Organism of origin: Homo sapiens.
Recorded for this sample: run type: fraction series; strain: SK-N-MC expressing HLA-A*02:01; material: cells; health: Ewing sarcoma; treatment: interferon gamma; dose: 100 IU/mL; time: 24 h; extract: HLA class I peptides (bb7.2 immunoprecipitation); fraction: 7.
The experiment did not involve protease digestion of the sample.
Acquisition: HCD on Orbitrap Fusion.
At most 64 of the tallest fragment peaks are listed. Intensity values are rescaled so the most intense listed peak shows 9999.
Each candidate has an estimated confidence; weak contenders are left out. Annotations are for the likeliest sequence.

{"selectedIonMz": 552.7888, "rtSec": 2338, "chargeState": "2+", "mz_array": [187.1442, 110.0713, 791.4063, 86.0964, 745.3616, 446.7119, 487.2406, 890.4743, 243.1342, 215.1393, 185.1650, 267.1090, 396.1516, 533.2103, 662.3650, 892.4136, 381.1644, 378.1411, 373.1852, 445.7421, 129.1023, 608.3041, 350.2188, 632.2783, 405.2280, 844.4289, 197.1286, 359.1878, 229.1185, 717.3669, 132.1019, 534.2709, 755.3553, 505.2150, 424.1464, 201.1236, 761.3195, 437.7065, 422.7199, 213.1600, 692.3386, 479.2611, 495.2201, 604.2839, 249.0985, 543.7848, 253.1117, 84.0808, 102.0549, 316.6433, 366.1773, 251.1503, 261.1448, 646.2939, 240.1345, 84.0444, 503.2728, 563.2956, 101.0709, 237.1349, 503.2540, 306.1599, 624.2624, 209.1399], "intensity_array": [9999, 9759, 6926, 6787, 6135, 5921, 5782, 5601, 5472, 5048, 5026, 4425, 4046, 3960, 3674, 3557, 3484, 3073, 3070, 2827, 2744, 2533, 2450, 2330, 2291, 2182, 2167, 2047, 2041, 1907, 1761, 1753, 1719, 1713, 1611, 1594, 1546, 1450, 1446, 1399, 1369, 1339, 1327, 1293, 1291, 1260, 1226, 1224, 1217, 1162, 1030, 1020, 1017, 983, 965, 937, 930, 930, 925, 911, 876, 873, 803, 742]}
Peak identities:
mz,ion
110.0713,H immonium
86.0964,L/I immonium
745.3616,b6
446.7119,y7 2+
487.2406,b8 2+
243.1342,y2-H2O
185.1650,a2
267.1090,HE internal
396.1516,HEE internal
533.2103,HEEH internal
892.4136,y7
378.1411,HEE-H2O internal
373.1852,b6 2+
608.3041,b5
350.2188,b3
844.4289,b7
229.1185,VE internal
717.3669,a6
132.1019,y1
755.3553,y6
201.1236,VE-CO internal
437.7065,y7-H2O 2+
422.7199,b7 2+
213.1600,b2
479.2611,b4
495.2201,EEHV internal
249.0985,HE-H2O internal
543.7848,prec-H2O 2+
102.0549,E immonium
366.1773,EHV internal
251.1503,LH internal
261.1448,y2
240.1345,b4 2+
84.0444,E-H2O immonium
237.1349,HV internal
503.2540,y8 2+
209.1399,HV-CO internal
Peptide: VLHEEHVEL (confidence 99%)
Monoisotopic mass: 1103.5611 Da
Error: +1.7 ppm
Backbone bonds with an ion: 8 of 8
Protein match: Biliverdin reductase A (BLVRA, P53004)
Species: Homo sapiens
Likely also present: TLVEKEMRV (2+, m/z 552.81): b2 215.1393, y3 405.2280, y4 534.2709, y5 662.3650, y6 791.4063, y7 890.4743